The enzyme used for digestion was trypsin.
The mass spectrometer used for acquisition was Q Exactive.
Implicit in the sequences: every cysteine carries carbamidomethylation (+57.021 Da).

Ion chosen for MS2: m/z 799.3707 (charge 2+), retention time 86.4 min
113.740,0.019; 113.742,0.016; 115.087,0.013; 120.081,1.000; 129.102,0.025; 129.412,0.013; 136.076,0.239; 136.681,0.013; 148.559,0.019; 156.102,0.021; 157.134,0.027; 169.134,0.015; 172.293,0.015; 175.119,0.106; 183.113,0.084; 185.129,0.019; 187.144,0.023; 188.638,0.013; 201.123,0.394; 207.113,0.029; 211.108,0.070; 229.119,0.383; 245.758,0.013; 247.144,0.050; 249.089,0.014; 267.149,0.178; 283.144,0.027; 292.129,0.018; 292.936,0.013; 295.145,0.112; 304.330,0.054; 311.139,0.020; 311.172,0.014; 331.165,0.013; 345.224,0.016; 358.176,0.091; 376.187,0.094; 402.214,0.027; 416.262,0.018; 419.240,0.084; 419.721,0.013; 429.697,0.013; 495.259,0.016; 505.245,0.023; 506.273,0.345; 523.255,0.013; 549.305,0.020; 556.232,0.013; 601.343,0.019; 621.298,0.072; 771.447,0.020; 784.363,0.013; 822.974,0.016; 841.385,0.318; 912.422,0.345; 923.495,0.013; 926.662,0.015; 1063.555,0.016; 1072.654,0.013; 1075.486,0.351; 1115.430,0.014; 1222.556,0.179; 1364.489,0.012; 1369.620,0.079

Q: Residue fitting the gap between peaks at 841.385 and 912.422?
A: Spacing 71.037 -> alanine (A), residue mass 71.037.

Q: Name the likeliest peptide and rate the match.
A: {"EVFFYAGYDSPFR": "very high, 99%"}

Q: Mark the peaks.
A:
* 120.081 = imm. F
* 136.076 = imm. Y
* 175.119 = y1+
* 201.123 = a2+
* 211.108 = b2-H2O+
* 229.119 = b2+
* 247.144 = internal VF
* 267.149 = internal FF-CO
* 283.144 = internal FY-CO
* 292.129 = internal YAG
* 295.145 = internal FF
* 311.139 = internal FY
* 358.176 = b3-H2O+
* 376.187 = b3+
* 402.214 = y3-NH3+
* 419.240 = y3+
* 495.259 = a4+
* 505.245 = b4-H2O+
* 506.273 = y4+
* 523.255 = b4+
* 621.298 = y5+
* 784.363 = y6+
* 841.385 = y7+
* 912.422 = y8+
* 1075.486 = y9+
* 1222.556 = y10+
* 1369.620 = y11+